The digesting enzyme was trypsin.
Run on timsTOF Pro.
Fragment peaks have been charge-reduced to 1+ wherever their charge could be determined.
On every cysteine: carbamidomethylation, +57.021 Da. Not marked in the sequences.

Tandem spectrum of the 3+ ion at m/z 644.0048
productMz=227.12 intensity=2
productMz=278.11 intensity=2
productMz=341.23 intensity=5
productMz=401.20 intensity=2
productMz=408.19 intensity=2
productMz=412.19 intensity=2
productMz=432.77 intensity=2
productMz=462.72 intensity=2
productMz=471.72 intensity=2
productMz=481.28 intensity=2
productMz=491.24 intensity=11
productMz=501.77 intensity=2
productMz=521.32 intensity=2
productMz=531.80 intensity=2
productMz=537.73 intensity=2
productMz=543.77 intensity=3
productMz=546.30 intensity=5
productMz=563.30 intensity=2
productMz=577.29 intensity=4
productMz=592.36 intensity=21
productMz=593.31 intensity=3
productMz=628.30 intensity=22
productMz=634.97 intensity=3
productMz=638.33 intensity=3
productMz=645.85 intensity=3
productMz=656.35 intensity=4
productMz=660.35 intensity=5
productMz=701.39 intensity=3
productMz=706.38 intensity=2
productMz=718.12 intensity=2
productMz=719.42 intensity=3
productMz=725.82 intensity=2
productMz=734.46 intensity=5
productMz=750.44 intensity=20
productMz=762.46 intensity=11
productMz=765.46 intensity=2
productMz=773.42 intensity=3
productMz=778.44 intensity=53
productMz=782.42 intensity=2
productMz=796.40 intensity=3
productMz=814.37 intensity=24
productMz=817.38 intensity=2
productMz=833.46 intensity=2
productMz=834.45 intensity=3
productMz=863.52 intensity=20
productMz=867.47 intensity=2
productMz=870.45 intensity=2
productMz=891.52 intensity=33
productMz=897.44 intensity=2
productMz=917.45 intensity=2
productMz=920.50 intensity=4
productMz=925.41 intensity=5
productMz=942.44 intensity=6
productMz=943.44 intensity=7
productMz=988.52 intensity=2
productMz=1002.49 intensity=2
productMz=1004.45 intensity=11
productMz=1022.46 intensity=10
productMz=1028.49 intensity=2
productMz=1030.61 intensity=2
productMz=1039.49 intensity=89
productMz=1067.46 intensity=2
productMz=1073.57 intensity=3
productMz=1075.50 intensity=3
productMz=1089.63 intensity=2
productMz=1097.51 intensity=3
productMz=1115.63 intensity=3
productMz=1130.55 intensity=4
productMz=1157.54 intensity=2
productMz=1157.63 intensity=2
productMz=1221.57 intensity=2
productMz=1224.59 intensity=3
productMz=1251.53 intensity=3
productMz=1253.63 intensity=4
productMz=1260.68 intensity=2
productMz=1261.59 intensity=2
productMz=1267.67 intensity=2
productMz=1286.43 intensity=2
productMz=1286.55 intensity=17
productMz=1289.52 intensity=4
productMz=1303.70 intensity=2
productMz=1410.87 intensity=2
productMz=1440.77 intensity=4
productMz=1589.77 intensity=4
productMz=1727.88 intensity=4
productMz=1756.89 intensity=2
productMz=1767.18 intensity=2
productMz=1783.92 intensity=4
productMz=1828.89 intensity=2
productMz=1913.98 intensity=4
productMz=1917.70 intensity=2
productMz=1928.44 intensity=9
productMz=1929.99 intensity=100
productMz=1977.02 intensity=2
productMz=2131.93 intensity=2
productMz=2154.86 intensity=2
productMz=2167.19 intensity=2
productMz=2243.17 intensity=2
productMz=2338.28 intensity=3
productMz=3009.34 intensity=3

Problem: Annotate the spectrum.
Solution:
b3 341.23
y7(2+) 471.72
y4 491.24
b6 592.36
y5 628.30
parent-NH3(3+) 638.33
a7 750.44
b7 778.44
y6 814.37
a8 863.52
b8 891.52
y7-NH3 925.41
y7 942.44
y7 iso1 943.44
y8-NH3 1022.46
y8 1039.49
y13 1589.77
parent 1929.99

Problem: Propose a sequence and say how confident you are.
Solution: ALRPPGWLPQWHCGVR
How sure: 0.99

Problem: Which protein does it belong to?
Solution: Glycylpeptide N-tetradecanoyltransferase 1 (Nmt1, O70310), residues 200 to 215.

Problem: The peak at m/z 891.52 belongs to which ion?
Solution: Assignment for m/z 891.52: b8, i.e. the first 8 residues (ALRPPGWL), charge 1+.